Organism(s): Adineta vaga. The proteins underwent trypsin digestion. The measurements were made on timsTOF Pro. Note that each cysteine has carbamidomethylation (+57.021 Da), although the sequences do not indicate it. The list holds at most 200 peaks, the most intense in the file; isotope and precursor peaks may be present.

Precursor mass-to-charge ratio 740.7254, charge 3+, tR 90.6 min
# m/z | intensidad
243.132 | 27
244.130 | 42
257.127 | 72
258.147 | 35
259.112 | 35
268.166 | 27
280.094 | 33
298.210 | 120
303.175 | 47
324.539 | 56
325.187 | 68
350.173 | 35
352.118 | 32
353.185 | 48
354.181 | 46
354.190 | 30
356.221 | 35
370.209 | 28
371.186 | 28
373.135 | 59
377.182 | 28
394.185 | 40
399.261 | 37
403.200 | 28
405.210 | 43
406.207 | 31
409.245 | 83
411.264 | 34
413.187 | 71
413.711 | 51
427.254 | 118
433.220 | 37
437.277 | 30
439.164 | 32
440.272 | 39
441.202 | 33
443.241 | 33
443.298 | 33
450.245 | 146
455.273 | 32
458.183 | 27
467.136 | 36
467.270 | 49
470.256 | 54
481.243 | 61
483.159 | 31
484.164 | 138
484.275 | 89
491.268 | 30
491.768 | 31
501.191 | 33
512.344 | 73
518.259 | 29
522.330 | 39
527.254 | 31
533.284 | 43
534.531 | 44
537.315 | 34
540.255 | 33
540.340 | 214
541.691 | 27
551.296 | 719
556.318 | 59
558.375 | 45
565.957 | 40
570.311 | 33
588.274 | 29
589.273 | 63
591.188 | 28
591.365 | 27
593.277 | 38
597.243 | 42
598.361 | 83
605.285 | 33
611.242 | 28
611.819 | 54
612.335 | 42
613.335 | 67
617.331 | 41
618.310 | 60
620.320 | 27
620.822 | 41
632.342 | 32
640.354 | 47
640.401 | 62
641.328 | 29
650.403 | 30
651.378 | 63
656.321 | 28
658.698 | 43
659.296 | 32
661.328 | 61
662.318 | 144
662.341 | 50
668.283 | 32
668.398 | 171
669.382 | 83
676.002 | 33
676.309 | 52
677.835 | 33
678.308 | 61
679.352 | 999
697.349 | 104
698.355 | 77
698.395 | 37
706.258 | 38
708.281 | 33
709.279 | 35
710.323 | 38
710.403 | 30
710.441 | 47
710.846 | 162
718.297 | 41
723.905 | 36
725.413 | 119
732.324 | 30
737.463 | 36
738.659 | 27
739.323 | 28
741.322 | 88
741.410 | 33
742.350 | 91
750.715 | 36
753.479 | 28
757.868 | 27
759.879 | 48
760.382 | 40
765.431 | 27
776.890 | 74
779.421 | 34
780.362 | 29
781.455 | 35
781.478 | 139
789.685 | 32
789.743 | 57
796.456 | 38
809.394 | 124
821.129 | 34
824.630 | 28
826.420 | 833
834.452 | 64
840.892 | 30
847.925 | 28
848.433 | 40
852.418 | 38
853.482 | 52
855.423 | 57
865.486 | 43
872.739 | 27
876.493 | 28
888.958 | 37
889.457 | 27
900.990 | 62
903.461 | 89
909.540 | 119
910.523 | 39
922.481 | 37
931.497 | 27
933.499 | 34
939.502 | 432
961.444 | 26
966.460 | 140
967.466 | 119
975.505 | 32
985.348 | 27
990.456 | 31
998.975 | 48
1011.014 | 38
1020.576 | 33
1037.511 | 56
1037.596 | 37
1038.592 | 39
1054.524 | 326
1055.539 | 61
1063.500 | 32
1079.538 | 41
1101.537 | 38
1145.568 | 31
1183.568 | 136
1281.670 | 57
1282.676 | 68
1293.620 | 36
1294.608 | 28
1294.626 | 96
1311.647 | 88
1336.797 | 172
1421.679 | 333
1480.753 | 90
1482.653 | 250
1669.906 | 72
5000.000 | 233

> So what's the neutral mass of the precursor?
Applying (m/z − 1.00728) × 3 yields 2219.154 Da.

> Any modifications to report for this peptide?
Modifications to report: none.

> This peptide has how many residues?
18 residues.

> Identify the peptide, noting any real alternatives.
ALLELQLQQEDLFQTFQR
Confidence: 99%

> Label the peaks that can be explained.
  243.132 LE internal
  257.127 QQ internal
  298.210 b3
  303.175 y2
  370.209 QLQ internal
  373.135 QED internal
  377.182 FQT internal
  399.261 a4
  409.245 b4-18
  413.711 y6^2+
  427.254 b4
  433.220 y3-17
  450.245 y3
  470.256 y7^2+
  484.275 LELQ internal
  501.191 QQED internal
  512.344 a5
  522.330 b5-18
  533.284 y4-18
  540.340 b5
  551.296 y4
  640.401 a6
  651.378 b6-17
  656.321 y10^2+
  662.318 y5-17
  668.398 b6
  679.352 y5
  776.890 y12^2+
  781.478 b7
  809.394 y6-17
  826.420 y6
  888.958 y14-17^2+
  889.457 y14-17^2+ M+1
  909.540 b8
  922.481 y7-17
  939.502 y7
  1020.576 b9-17
  1037.511 y8-17
  1037.596 b9
  1038.592 b9 M+1
  1054.524 y8
  1183.568 y9
  1281.670 b11
  1282.676 b11 M+1
  1293.620 y10-18
  1294.608 y10-17
  1311.647 y10
  1421.679 y11-18

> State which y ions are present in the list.
y2, y3, y4, y5, y6, y7, y8, y9, y10 and y12.